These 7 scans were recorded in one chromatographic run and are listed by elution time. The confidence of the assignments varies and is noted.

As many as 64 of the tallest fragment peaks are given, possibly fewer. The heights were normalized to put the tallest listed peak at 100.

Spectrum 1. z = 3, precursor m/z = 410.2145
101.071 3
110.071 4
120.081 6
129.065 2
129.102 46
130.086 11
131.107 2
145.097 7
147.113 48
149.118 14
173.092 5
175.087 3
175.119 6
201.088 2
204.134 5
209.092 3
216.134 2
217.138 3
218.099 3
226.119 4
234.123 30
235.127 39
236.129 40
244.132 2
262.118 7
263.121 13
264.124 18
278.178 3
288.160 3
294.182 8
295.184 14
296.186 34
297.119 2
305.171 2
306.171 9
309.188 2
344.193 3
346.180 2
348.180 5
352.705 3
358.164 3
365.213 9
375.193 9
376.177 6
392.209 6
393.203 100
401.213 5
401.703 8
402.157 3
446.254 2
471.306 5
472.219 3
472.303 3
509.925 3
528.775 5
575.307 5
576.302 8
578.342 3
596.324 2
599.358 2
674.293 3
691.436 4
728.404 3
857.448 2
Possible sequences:
- TAAGAEEQPAKR, probability 0.90
Precursor error: +0.7 ppm; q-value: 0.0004; Order not shown by the fragments: T1-A2, G4-A5, P9-K11
Assigned peaks:
- Imm-Q, 101.071
- a2, 145.097
- b2, 173.092
- y1, 175.119
- a3, 216.134
- b3-18, 226.119
- b3, 244.132
- y4, 471.306
- y10(2+), 528.775
- y5, 599.358
- y6, 728.404
- y7, 857.448

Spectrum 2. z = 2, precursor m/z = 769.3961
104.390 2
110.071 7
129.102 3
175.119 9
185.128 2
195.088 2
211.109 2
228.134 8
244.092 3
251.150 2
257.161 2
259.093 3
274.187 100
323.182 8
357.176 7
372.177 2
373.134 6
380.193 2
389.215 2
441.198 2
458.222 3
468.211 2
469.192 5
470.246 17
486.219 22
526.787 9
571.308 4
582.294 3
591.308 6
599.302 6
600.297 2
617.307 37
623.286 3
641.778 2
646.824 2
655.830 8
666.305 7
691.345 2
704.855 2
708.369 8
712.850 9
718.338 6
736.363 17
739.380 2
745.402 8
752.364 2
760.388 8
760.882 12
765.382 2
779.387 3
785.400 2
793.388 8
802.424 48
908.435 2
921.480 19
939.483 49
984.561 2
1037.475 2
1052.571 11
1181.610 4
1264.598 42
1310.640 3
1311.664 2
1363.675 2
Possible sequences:
- LNEEIHGKPMDVR, probability 0.99
Precursor error: +3.8 ppm; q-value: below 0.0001; Order not shown by the fragments: P9-M10
Assigned peaks:
- Imm-H, 110.071
- y1, 175.119
- internal-HG, 195.088
- b2-17, 211.109
- b2, 228.134
- internal-NE, 244.092
- internal-IH, 251.150
- y2-17, 257.161
- internal-EE, 259.093
- y2, 274.187
- internal-HGK, 323.182
- b3, 357.176
- internal-EEI, 372.177
- internal-NEE, 373.134
- internal-EIH, 380.193
- y3, 389.215
- a4, 458.222
- b4-18, 468.211
- b4-17, 469.192
- y8(2+), 470.246
- b4, 486.219
- y9(2+), 526.787
- a5, 571.308
- y10(2+), 591.308
- b5, 599.302
- y5, 617.307
- y11-18(2+), 646.824
- y11(2+), 655.830
- a6, 708.369
- y12(2+), 712.850
- b6, 736.363
- y6, 745.402
- precursor-18(2+), 760.388
- precursor-17(2+), 760.882
- y7-17, 785.400
- b7, 793.388
- y7, 802.424
- b8, 921.480
- y8, 939.483
- y9, 1052.571
- y10, 1181.610
- b11, 1264.598
- b12, 1363.675

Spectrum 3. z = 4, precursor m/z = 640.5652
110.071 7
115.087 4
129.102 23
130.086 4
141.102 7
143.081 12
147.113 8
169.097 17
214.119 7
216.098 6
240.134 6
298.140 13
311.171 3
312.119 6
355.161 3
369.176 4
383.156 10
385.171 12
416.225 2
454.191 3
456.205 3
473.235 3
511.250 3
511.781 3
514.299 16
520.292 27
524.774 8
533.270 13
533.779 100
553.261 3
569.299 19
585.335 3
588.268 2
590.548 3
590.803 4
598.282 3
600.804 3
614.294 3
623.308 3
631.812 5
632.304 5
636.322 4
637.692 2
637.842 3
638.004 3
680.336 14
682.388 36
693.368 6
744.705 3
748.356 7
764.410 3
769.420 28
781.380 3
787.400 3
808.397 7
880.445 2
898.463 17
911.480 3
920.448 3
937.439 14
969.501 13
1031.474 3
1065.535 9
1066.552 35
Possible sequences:
- AEKNKDTYIHPDNSRFPNDVAK, probability 0.90
Precursor error: -7.7 ppm; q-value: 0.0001; Order not shown by the fragments: A1-E2, K3-T7, Y8-H10, D12-D19
Assigned peaks:
- Imm-H, 110.071
- y1-18, 129.102
- y1-17, 130.086
- y1, 147.113
- b3-18, 311.171
- y20(4+), 590.548
- y20(4+) 13C, 590.803
- b10(2+), 600.804
- y11-17(2+), 623.308
- y11(2+), 631.812
- precursor-17(4+), 636.322
- y12(2+), 680.336
- b19(3+), 748.356
- b20(3+), 781.380
- b7, 787.400

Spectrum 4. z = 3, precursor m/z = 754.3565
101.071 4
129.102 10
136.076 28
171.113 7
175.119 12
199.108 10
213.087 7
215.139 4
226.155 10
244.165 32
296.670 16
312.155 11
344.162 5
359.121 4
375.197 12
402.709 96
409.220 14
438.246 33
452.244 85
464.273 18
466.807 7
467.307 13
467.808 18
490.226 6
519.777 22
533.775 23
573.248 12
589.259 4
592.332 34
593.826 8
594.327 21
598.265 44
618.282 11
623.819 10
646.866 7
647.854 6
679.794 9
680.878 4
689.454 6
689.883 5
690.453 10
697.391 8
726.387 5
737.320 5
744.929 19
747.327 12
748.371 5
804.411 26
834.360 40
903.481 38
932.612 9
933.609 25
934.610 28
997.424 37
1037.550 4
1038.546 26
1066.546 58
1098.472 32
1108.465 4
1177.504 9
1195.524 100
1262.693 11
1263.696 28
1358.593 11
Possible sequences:
- RGIHQPDVYPTYSEQDAER, probability 0.99
Precursor error: -1.4 ppm; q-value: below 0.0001; Order not shown by the fragments: R1-H4, P6-D7, A17-E18
Assigned peaks:
- Imm-Q, 101.071
- Imm-Y, 136.076
- internal-GI, 171.113
- y1, 175.119
- internal-PT, 199.108
- internal-PD, 213.087
- b5(2+), 296.670
- internal-PDV, 312.155
- y3, 375.197
- b7(2+), 402.709
- b8(2+), 452.244
- b4, 464.273
- y4, 490.226
- b9(2+), 533.775
- y10-18(2+), 589.259
- b5, 592.332
- y10(2+), 598.265
- y5, 618.282
- b11-18(2+), 623.819
- y11(2+), 679.794
- y6, 747.327
- b7, 804.411
- y7, 834.360
- b8, 903.481
- y8, 997.424
- a9, 1038.546
- b9, 1066.546
- y9, 1098.472
- y10-18, 1177.504
- y10, 1195.524
- y11, 1358.593

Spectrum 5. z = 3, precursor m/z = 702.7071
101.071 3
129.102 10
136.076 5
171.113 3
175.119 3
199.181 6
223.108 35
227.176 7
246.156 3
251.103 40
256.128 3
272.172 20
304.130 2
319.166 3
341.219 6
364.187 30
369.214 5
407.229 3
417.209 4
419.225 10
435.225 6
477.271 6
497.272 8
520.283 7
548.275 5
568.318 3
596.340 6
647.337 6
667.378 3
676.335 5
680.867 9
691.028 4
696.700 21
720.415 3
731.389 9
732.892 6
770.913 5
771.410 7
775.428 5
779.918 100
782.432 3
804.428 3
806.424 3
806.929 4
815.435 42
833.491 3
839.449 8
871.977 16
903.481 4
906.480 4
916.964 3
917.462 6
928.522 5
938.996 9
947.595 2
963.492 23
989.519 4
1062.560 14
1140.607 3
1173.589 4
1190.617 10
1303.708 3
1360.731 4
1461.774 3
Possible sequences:
- QTAQNVLERYVKATEEAR, probability 0.90
Precursor error: +6.1 ppm; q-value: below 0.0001; Order not shown by the fragments: A3-Q4, L7-Y10, V11-E16
Assigned peaks:
- a1, 101.071
- Imm-Y, 136.076
- y1, 175.119
- y2, 246.156
- precursor-18(3+), 696.700
- y12(2+), 732.892
- y13(2+), 782.432
- y14(2+), 839.449
- y8, 903.481
- y16(2+), 938.996
- y17(2+), 989.519
Probably mixed in: SYILAPTGLQVGMKVESGQK (3+), giving b2 251.103, b3 364.187, y4 419.225, b4 477.271, y6 647.337, y7 775.428, y9 963.492, y10 1062.560, y11 1190.617, y12 1303.708, y13 1360.731, y14 1461.774

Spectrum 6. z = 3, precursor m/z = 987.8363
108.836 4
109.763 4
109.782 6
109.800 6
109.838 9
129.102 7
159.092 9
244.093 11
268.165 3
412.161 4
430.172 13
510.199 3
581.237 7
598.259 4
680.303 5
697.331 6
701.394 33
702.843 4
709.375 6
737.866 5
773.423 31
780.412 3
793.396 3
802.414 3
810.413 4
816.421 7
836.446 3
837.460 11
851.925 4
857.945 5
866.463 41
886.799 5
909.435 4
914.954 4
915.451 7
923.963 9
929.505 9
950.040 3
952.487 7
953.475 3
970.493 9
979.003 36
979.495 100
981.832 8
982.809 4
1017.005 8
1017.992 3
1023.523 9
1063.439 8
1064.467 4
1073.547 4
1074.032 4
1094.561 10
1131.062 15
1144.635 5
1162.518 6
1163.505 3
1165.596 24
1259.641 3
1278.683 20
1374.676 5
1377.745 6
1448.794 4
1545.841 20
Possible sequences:
- STDGGRTWSDVKIAIDDSKIDPSLGATR, probability 0.90
Precursor error: +1.1 ppm; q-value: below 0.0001; Order not shown by the fragments: S1-D3, G4-D10, I13-A14, S18-K19, P22-R28
Assigned peaks:
- Imm-W, 159.092
- y7, 701.394
- b14(2+), 737.866
- y8, 816.421
- y16(2+), 836.446
- b16(2+), 851.925
- y25(3+), 886.799
- b17(2+), 909.435
- y9, 929.505
- y18(2+), 950.040
- precursor-18(3+), 981.832
- b19(2+), 1017.005
- b10, 1063.439
- b20(2+), 1073.547
- b21(2+), 1131.062
- y11, 1144.635
- b11, 1162.518
- y12, 1259.641
- y13, 1374.676
Probably mixed in: QDWPAVIAAADKYRENK (2+), giving b2 244.093, b3 430.172, b5 598.259, b6 697.331, b7 810.413, y6 837.460, b9 952.487, b10 1023.523, y9 1094.561, y10 1165.596, y11 1278.683, y12 1377.745, y13 1448.794, y14 1545.841

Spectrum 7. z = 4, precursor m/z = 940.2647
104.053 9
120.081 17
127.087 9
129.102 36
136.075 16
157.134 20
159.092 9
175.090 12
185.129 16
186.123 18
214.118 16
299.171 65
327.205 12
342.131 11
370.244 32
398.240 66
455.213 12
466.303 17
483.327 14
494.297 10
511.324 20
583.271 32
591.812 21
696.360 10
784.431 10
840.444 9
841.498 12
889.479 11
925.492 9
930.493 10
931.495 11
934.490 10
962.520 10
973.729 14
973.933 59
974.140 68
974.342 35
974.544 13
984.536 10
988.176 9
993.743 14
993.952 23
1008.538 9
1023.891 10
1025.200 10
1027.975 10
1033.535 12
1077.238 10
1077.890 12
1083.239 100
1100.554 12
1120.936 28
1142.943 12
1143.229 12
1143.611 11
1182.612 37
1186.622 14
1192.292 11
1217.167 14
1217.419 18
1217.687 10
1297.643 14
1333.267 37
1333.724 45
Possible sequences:
- ALNVLPEDLQPFQKGLIAEISALDPEDKYGFAKK, probability 0.60
Assigned peaks:
- Imm-F, 120.081
- y1-18, 129.102
- Imm-Y, 136.075
- a2, 157.134
- b2, 185.129
- b3, 299.171
- internal-LNV, 327.205
- internal-PED, 342.131
- a4, 370.244
- b4, 398.240
- internal-LPED, 455.213
- a5, 483.327
- b5-17, 494.297
- b5, 511.324
- internal-PEDLQ, 583.271
- y10(2+), 591.812
- y7, 841.498
- b18(2+), 974.544
- y29(3+), 1083.239
- y30(3+), 1120.936
- y10, 1182.612
- y11, 1297.643

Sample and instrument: The sample was prepared from Akkermansia muciniphila ATCC BAA-835. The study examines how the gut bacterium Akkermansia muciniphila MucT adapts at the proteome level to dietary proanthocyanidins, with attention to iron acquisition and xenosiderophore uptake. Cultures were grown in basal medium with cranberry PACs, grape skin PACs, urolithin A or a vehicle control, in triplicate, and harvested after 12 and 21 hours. Cell pellets lysed by sonication in Tris buffer, proteins reduced, alkylated and trypsin digested; peptides analysed by nanoLC-MS/MS on an nLC1000 with an Orbitrap Exploris 480. The sample: strain: MucT (ATCC BAA-835); material: cells; medium: basal medium; treatment: vehicle control; time: 21 h. For digestion, trypsin was used. How were the spectra acquired? On Orbitrap Exploris 480, using HCD.